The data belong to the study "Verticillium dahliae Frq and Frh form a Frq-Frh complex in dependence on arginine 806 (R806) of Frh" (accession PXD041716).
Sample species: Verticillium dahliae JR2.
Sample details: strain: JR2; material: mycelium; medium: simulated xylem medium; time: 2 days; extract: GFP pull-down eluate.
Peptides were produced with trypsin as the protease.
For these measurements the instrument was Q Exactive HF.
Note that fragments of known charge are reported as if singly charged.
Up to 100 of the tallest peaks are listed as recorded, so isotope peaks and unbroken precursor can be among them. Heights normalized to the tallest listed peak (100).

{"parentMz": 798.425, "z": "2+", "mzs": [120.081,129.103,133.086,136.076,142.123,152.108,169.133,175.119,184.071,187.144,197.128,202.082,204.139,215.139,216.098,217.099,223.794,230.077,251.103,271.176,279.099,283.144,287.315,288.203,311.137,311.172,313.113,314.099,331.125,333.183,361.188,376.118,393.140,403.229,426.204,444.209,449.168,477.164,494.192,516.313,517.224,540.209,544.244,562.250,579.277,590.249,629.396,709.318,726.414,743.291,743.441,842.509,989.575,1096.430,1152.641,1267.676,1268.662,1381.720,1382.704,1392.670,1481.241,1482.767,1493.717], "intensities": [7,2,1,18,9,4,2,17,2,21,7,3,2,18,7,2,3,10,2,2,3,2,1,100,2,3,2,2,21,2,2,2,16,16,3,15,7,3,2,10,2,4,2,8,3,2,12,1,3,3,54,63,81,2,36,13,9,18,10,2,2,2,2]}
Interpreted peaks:
ion	m/z
y2	288.203
y8	989.575
y7	842.509
y6	743.441
y9	1152.641
internal-TND	331.125
a2	187.144
imm(Y)	136.076
b2	215.139
y11	1381.720
y1	175.119
y3	403.229
internal-NDY	393.140
b4	444.209
y10	1267.676
y5	629.396
internal-ND	230.077
y4	516.313
internal-TN	216.098
b2-H2O	197.128
imm(F)	120.081
internal-NDYF	540.209
b3-H2O	311.172
internal-DY	279.099
internal-ND-CO	202.082
y6-NH3	726.414
internal-YF	311.137
internal-TNDY	494.192
b5-NH3	590.249
y12	1482.767
internal-YF-CO	283.144
internal-TND-H2O	313.113
internal-DY-CO	251.103
internal-FVN	361.188
y2-NH3	271.176
internal-TN isotope	217.099
Leading candidate: LTNDYFVNLLDIR (0.99)
Mods: none; Calculated mass: 1594.8355 Da; Protein: Catalase-peroxidase (katG, A0AA44WD45); Position in protein: 686-698; Taxon: Verticillium dahliae; Observed mass: 1594.835 Da; Stretches of unproven order: none